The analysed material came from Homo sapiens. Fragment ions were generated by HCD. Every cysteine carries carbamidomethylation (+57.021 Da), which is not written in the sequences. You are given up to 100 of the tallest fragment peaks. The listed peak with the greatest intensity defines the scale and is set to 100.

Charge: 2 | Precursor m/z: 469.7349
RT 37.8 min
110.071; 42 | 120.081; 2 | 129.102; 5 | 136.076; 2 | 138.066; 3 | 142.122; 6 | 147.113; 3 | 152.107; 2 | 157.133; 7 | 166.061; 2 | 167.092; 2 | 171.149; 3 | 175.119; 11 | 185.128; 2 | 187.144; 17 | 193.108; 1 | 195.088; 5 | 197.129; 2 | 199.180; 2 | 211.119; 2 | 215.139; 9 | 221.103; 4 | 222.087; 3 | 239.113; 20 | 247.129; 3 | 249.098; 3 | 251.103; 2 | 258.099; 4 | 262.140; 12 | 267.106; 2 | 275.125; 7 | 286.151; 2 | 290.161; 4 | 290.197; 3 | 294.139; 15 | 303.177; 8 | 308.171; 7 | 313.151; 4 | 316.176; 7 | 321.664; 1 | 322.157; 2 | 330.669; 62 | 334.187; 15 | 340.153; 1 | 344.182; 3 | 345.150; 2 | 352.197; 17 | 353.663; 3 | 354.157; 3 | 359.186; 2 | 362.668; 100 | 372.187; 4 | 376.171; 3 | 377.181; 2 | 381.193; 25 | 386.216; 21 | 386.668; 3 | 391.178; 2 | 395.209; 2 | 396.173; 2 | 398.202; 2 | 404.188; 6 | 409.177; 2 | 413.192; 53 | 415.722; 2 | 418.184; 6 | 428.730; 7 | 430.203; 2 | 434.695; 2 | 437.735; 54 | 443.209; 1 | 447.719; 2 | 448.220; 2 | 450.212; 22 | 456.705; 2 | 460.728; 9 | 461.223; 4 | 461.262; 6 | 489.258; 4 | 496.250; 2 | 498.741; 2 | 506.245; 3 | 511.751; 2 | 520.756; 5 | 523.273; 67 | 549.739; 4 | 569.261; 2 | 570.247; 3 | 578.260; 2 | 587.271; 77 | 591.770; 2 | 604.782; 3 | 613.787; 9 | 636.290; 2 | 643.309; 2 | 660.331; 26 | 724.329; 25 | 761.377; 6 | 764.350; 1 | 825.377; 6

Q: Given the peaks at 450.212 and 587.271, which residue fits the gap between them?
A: Gap: 137.059 | Match: histidine (H) | Residue mass: 137.059

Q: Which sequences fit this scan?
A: ITHHM[Oxidation]QR (0.99)

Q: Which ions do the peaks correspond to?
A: y1 (175.119); y2 (303.177); y3 (450.212); y4 (587.271); y4^2 (294.139); y5 (724.329); y5^2 (362.668); y6 (825.377); y6^2 (413.192); b2 (215.139); b3 (352.197); b4 (489.258); b5 (636.290); b6 (764.350); y2-NH3 (286.151); y3-CH4SO (386.216); y4-CH4SO (523.273); y4-H2O (569.261); y4-NH3 (570.247); y4-CH4SO^2 (262.140); y5-CH4SO (660.331); y5-CH4SO^2 (330.669); y5-NH3^2 (354.157); y6-CH4SO (761.377); y6-CH4SO^2 (381.193); y6-H2O^2 (404.188); b2-H2O (197.129); b3-H2O (334.187); a2 (187.144); a4 (461.262); p-CH4SO^2 (437.735); p-H2O^2 (460.728); p-NH3^2 (461.223); internal TH-CO (211.119); internal TH-H2O (221.103); internal TH (239.113); internal HH-CO (247.129); internal HH (275.125); internal THH (376.171); immonium H (110.071)

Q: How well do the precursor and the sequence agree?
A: The m/z should be 469.7349 in theory, so the error is 0.0 ppm.

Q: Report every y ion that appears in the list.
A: y1, y2, y3, y4, y5 and y6.

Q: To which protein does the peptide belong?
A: Actin-related protein 3 (ACTR3, P61158), residues 368 to 374.